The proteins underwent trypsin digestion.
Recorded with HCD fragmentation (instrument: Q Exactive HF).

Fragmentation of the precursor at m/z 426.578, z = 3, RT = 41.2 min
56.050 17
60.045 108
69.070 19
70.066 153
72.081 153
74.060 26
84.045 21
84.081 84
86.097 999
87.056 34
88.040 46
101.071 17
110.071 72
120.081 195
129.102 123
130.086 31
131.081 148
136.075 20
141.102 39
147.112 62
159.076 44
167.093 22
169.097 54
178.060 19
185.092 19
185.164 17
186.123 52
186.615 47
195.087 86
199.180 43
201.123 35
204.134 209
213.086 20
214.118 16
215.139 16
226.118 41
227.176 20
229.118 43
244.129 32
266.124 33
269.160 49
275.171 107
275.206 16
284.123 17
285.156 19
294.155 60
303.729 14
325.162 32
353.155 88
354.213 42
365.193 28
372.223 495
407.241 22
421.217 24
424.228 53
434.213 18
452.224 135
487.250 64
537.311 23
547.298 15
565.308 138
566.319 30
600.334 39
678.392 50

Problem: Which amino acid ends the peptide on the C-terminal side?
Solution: Lysine (K)

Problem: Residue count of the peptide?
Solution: 13 residues.

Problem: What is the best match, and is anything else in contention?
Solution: SAGHVILLDPAGK
Est. probability: 0.99

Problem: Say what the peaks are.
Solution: y1 at 147.11 | y1++ at 74.06 | y2 at 204.13 | y3 at 275.17 | y4 at 372.22 | y4++ at 186.62 | y5 at 487.25 | y5++ at 244.13 | y6 at 600.33 | b2 at 159.08 | b4 at 353.16 | b5 at 452.22 | b6 at 565.31 | b7 at 678.39 | y1-H2O at 129.10 | y1-NH3 at 130.09 | y2-H2O at 186.12 | y4-H2O at 354.21 | b5-H2O at 434.21 | b6-H2O at 547.30 | a1 at 60.05 | a2 at 131.08 | a4 at 325.16 | a5 at 424.23 | a6 at 537.31 | int. PA-CO at 141.10 | int. GH-CO at 167.09 | int. PA at 169.10 | int. DP-CO at 185.09 | int. GH at 195.09 | int. IL-CO at 199.18 | int. LD-CO at 201.12 | int. DP at 213.09 | int. PAG at 226.12 | int. IL at 227.18 | int. LD at 229.12 | int. AGH at 266.12 | int. DPA at 284.12 | int. GHV at 294.16 | int. AGHV at 365.19 | int. GHVI at 407.24 | Imm-P at 70.07 | Imm-V at 72.08 | Imm-K-NH3 at 84.08 | Imm-L/I at 86.10 | Imm-D at 88.04 | Imm-H at 110.07

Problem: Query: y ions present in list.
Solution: y1, y2, y3, y4, y5 and y6.

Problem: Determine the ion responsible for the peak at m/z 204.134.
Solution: The ion y2 accounts for m/z 204.134: the last 2 residues (GK), charge 1+.